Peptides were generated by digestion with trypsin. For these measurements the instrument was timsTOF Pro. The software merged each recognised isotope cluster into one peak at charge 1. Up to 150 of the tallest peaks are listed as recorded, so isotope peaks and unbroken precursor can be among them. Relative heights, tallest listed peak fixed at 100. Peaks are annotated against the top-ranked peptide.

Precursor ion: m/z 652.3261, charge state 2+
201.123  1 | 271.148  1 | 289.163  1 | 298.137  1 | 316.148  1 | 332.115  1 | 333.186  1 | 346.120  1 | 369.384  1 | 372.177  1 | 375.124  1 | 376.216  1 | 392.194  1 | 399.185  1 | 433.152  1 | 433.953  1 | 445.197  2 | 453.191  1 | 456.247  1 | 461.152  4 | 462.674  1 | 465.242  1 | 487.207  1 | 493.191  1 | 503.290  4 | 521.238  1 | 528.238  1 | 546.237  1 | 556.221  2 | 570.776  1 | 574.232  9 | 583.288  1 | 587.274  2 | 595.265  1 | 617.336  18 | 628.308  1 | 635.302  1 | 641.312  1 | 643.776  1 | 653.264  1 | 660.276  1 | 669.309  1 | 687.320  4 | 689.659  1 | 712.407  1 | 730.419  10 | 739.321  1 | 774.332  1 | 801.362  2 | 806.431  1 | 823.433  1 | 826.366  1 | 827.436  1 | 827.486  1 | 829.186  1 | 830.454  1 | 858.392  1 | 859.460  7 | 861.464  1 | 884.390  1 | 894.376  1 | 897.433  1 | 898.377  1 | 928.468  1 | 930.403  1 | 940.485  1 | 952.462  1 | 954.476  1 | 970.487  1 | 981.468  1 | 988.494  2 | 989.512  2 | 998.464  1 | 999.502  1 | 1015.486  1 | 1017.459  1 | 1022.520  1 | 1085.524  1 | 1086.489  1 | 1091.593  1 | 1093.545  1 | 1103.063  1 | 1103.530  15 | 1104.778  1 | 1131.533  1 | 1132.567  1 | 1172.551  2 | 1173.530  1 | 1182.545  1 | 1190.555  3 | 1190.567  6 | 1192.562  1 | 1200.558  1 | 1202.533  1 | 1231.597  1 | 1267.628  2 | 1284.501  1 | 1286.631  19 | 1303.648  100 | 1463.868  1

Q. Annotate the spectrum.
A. 289.163 = y2 | 503.290 = y3 | 617.336 = y4 | 730.419 = y5 | 859.460 = y6 | 988.494 = y7 | 1103.530 = y8 | 1190.567 = y9 | 201.123 = b2 | 316.148 = b3 | 445.197 = b4 | 574.232 = b5 | 687.320 = b6 | 801.362 = b7 | 1015.486 = b8 | 271.148 = y2-H2O | 970.487 = y7-H2O | 1085.524 = y8-H2O | 1086.489 = y8-NH3 | 1172.551 = y9-H2O | 1173.530 = y9-NH3 | 587.274 = y9-NH3++ | 298.137 = b3-H2O | 556.221 = b5-H2O | 669.309 = b6-H2O | 998.464 = b8-NH3 | 546.237 = a5 | 1303.648 = parent | 372.177 = int. EEI | 461.152 = int. SDEE

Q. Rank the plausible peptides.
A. ISDEEINK[+86.0368]NR
P(correct): 0.90
Lower-ranked matches: none found

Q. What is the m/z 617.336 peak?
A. m/z 617.336, ion y4, the last 4 residues (NKNR), charge 1+.

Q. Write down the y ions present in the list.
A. y2, y3, y4, y5, y6, y7, y8 and y9.

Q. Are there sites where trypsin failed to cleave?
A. No site was missed.

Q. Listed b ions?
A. b2, b3, b4, b5, b6, b7 and b8.